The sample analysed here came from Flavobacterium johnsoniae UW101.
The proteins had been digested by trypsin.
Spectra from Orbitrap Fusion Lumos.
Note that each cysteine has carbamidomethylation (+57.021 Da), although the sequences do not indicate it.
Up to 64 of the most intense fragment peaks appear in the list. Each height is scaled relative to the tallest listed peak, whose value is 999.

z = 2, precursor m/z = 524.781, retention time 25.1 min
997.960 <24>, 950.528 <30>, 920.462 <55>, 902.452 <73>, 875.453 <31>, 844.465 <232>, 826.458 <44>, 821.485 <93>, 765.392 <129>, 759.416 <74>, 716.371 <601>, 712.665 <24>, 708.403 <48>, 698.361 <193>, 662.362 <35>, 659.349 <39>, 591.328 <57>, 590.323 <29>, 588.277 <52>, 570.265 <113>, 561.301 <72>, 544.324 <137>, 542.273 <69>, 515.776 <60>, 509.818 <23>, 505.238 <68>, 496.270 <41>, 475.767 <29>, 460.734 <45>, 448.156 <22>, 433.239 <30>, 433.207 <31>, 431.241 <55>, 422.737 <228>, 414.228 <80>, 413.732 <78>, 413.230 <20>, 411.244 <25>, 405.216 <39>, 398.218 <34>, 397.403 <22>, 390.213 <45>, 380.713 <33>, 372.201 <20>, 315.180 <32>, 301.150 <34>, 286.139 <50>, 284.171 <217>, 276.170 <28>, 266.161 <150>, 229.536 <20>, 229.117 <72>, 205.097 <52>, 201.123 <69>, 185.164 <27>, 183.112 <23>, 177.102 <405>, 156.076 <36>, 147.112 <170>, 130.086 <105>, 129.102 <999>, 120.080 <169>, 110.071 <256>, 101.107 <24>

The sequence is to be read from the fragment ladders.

The precursor ion (m/z 524.781, charge 2+) has a neutral mass of 1047.547 Da.

Take water plus a proton (19.018) as the start and read the y series from the C-terminus:
y1 147.112: +128.094 = K
y2 284.171: +137.059 = H
y3 431.241: +147.070 = F
y4 544.324: +113.083 = L/I
y5 659.349: +115.025 = D
y6 716.371: +57.022 = G
y7 844.465: +128.094 = K
Last y ion to whole peptide (MH+): 204.09 = perhaps F + G (order unknown)

Start at 1.007 (a proton) and follow the b series from the N-terminus:
b2 205.097: +204.090 = perhaps F + G (order unknown)
b4 390.213: +185.116 = perhaps G + K (order unknown)
b5 505.238: +115.025 = D
b7 765.392: +260.154 = perhaps F + L/I (order unknown)
b8 902.452: +137.060 = H
Taking water and the last b ion from MH+ leaves 128.09 = K

Result: [204.090]KGDLFHK, incomplete where a mass is shown. L = Leu or Ile.

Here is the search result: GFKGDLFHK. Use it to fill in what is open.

204.090 = GF (calculated 204.090)
The peptide's calculated mass is 1047.550 Da.

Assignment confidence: 0.99
Interpreted peaks: 129.102 y1-18, 716.371 y6, 177.102 a2, 110.071 H immonium, 844.465 y7, 422.737 y7(2+), 284.171 y2, 698.361 y6-18, 147.112 y1, 120.080 F immonium, 266.161 y2-18, 544.324 y4, 765.392 b7, 130.086 y1-17, 414.228 y7-17(2+), 413.732 y7-18(2+), 902.452 b8, 505.238 b5, 515.776 precursor-18(2+), 431.241 y3, 205.097 b2, 286.139 internal GDL, 390.213 b4, 826.458 y7-18, 496.270 y8(2+), 659.349 y5, 301.150 b6-17(2+), 398.218 internal LFH, 315.180 b3-18, 433.207 internal GDLF, 276.170 internal FK, 101.107 K immonium, 372.201 b4-18, 413.230 y3-18
Likely also present: VELFKNTAK, 2+, precursor 525.30. Ions: 229.117 b2, 433.239 y4, 708.403 y6, 821.485 y7, 950.528 y8